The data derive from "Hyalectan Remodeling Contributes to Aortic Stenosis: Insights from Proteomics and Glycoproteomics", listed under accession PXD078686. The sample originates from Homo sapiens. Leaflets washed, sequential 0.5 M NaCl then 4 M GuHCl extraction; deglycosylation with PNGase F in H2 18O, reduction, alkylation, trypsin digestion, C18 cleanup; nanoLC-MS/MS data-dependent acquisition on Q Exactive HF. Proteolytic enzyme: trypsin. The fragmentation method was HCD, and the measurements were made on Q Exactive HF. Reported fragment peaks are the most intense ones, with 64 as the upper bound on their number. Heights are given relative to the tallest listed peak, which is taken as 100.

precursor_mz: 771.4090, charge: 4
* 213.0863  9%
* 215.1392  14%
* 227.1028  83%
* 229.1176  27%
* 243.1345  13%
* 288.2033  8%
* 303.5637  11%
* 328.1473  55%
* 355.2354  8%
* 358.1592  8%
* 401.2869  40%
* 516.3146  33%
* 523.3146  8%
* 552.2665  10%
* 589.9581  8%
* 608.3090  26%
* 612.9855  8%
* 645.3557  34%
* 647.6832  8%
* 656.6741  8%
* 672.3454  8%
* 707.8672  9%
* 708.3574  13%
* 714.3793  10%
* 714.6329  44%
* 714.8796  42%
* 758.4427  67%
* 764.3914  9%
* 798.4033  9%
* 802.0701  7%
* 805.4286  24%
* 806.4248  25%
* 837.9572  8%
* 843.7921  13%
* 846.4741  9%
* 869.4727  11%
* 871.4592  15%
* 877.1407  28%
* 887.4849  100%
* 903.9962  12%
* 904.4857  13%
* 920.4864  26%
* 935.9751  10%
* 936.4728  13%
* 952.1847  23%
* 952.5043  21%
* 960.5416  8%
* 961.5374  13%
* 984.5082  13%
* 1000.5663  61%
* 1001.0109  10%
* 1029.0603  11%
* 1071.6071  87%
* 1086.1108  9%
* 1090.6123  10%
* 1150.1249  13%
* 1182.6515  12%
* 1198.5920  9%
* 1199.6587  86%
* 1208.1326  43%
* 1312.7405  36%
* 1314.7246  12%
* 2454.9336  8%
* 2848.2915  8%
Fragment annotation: 887.4849 is y7; 1071.6071 is y9; 1199.6587 is y10; 227.1028 is int. PE; 758.4427 is y6; 1000.5663 is y8; 401.2869 is y3; 1312.7405 is y11; 645.3557 is y5; 516.3146 is y4; 229.1176 is b2; 805.4286 is y20^3+; 215.1392 is int. TL; 243.1345 is int. EL; 1150.1249 is y19^2+; 1182.6515 is y10-17; 903.9962 is y15^2+; 1029.0603 is y17^2+; 869.4727 is y7-18; 714.3793 is y24^4+; 846.4741 is y14^2+; 288.2033 is y2; 837.9572 is y14-17^2+; 960.5416 is y16^2+; 358.1592 is int. LN(+0.98)E
Peptide candidates:
1. DLPETLN(+0.98)ELHLDHNKIQAIELEDLLR [0.50]
2. DLPETLNELHLDHNKIQAIELEDLLR isolated at M+1 [0.45]
The 1 Da shift has two readings: isotope or deamidation.
From protein: Biglycan (BGN, P21810) | Organism: Homo sapiens